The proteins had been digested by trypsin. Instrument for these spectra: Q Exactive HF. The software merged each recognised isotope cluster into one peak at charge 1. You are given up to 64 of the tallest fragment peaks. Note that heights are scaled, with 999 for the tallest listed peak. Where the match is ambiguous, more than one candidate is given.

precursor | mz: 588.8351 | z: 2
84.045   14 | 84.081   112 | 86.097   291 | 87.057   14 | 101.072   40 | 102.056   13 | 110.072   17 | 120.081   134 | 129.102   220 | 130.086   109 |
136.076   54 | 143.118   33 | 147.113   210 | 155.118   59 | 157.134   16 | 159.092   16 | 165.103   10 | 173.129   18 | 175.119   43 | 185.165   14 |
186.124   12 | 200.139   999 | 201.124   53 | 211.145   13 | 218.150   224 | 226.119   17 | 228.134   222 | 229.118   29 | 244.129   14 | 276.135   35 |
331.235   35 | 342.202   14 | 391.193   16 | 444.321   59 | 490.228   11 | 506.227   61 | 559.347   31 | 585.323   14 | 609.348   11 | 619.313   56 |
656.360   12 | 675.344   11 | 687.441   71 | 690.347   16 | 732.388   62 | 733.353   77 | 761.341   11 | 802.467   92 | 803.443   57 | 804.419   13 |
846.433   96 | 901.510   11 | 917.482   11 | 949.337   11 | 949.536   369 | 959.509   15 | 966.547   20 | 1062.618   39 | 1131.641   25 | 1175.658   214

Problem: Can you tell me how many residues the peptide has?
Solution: 10 residues long.

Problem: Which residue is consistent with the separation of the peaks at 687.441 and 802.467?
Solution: The gap equals 115.026 and corresponds to aspartate (D), which has a residue mass of 115.027.

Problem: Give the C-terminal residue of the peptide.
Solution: Lysine, written K.

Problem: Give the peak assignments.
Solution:
* 200.139 = a(2)
* 949.536 = y(8)
* 86.097 = immonium L/I
* 218.150 = y(2)
* 228.134 = b(2)
* 129.102 = y(1)-H2O
* 147.113 = y(1)
* 120.081 = immonium F
* 84.081 = immonium K-NH3
* 130.086 = y(1)-NH3
* 846.433 = b(7)
* 802.467 = y(7)
* 733.353 = b(6)
* 687.441 = y(6)
* 506.227 = int FDKD
* 444.321 = y(4)
* 201.124 = y(2)-NH3
* 1062.618 = y(9)
* 331.235 = y(3)
* 559.347 = y(5)
* 229.118 = int DL
* 87.057 = a(1)
* 244.129 = int DK
* 342.202 = int DLI
* 490.228 = b(4)

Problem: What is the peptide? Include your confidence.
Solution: (+57.02)-GLFDKDLIAK - 85%; something else - 15%